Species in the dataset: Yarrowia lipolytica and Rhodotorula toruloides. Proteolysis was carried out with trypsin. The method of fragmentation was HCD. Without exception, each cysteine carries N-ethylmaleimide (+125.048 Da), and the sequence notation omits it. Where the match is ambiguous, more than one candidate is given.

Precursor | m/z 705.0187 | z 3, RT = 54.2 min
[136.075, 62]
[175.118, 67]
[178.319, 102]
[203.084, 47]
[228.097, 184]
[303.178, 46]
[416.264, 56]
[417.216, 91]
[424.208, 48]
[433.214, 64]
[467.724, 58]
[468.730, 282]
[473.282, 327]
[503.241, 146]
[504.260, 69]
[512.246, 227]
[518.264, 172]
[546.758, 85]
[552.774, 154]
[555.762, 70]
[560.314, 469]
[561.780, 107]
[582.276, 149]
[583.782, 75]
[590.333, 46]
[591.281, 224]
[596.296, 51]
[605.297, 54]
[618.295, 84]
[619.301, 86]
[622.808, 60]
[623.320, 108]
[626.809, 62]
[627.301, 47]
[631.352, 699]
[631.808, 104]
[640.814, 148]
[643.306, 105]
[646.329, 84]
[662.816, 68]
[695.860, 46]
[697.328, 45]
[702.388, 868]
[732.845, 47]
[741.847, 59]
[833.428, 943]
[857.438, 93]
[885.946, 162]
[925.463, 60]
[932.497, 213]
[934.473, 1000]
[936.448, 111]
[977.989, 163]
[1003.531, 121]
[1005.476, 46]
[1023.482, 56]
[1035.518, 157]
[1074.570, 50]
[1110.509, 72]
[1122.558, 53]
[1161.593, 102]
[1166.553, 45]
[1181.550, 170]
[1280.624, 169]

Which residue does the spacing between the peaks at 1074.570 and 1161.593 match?
The observed gap, 87.023, agrees with the residue mass of serine (S), 87.032.

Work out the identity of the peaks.
y1 175.118, y2 303.178, y3 416.264, y4 473.282, y5 560.314, y6 631.352, y7 702.388, y8 833.428, y8^2 417.216, y9 932.497, y10 1003.531, y11 1074.570, y12 1161.593, y18^2 857.438, y19^2 885.946, y20^2 934.473, y20^3 623.320, y21^2 977.989, b13 1110.509, b13^2 555.762, b14 1181.550, b14^2 591.281, b15 1280.624, b15^2 640.814, b17^2 741.847, y20-H2O^2 925.463, b3-H2O 228.097, b11-H2O^2 467.724, b13-H2O^2 546.758, b14-H2O^2 582.276, b15-H2O^2 631.808, b16-H2O^2 697.328, b17-H2O^2 732.845, int(MA) 203.084

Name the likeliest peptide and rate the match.
ASSPGGTVSHASAAVMAASGLQR (prob. 99%)